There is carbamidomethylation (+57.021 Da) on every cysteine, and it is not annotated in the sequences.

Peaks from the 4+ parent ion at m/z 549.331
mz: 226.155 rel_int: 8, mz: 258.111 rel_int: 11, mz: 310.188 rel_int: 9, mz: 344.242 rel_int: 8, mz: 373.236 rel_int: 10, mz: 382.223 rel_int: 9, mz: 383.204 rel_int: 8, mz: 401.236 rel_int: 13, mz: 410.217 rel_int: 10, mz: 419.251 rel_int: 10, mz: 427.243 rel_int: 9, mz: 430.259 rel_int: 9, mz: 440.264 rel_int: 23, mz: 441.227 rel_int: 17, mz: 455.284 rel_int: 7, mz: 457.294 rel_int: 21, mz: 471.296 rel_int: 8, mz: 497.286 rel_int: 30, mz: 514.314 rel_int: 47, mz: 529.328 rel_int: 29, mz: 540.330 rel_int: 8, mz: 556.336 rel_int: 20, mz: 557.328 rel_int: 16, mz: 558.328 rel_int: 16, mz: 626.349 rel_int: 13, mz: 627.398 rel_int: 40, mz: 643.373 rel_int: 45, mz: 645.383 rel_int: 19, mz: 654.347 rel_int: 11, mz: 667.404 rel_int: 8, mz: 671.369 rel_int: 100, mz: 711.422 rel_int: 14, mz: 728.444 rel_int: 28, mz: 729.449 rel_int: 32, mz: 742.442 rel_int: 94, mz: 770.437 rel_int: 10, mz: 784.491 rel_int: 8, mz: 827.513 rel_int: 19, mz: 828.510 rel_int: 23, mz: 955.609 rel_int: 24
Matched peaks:
mz,ion
457.294,y4
514.314,y5
627.398,y6
728.444,y7
827.513,y8
955.609,y9
401.236,b3
557.328,b5
671.369,b6
770.437,b7
440.264,y4-17
497.286,y5-17
711.422,y7-17
441.227,b4-17
654.347,b6-17
373.236,a3
529.328,a5
643.373,a6
742.442,a7
226.155,int. PK
258.111,int. ADA
427.243,int. RGVN
Assignment: MLRGVNVLADAVKVTLGPKGR (very high)
Formula: C96H172N30O26S | Monoisotopic mass: 2193.2780 Da | Explained intensity: 73% | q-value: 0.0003 | Observed mass: 2193.295 Da | Residues the ladder does not order: M1-R3, G4-V5, L8-V12, P18-R21

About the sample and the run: The protease here was trypsin.